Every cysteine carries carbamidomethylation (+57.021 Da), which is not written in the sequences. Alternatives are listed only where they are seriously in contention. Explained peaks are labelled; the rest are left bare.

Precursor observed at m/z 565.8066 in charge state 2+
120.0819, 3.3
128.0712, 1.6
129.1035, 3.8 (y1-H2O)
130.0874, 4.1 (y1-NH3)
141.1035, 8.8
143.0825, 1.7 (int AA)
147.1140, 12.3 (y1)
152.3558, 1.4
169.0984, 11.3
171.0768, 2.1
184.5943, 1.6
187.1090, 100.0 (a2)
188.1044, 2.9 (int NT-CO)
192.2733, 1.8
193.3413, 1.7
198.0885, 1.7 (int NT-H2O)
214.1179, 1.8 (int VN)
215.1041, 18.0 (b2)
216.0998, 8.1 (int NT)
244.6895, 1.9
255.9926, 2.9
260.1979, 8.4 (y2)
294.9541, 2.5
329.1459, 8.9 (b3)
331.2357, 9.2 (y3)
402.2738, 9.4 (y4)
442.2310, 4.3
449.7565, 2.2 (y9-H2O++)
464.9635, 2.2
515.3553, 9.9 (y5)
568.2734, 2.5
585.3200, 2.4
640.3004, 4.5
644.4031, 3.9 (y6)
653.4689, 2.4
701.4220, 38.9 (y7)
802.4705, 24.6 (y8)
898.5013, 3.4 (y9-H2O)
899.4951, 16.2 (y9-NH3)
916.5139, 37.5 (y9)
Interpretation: N(deam)VNTGELAAIK (confident, 99%)
Molecular formula: C48H83N13O18
Calculated mass: 1129.5979 Da
Mass error: +0.7 ppm
Intensity explained: 85%
Backbone bonds with an ion: 9 of 10
Stretches of unproven order: N1-V2

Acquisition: Organism: Homo sapiens. The protein sample was treated with trypsin for digestion. Fragmentation | HCD.